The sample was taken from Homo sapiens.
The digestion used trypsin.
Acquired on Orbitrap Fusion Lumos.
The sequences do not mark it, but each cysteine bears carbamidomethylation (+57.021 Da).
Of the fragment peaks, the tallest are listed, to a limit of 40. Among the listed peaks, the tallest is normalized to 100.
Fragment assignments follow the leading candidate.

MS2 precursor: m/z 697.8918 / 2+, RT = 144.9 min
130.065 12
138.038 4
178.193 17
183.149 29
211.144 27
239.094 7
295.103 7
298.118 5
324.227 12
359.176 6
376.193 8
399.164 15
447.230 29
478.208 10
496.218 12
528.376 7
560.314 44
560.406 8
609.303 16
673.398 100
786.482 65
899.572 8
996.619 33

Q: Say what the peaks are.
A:
y3 +NSR	376.19
y4 +A	447.23
y5 +L	560.31
y6 +I	673.40
y7 +I	786.48
y8 +L	899.57
y9 +P	996.62
b2 +(-17.03)-QW	298.12
b3 +T	399.16
b4 +P	496.22
b5 +L	609.30
b4-H2O	478.21
internal-PL-CO	183.15
internal-PL	211.14
internal-PLI	324.23

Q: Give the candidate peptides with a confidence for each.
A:
1. (-17.03)-QWTPLIILANSR (prob. 0.99)

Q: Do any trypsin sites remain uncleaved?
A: Missed cleavages: none.

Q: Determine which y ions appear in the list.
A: y3, y4, y5, y6, y7, y8 and y9.

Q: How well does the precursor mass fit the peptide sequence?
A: Compared with the calculated m/z (697.8932), the error amounts to -2.0 ppm.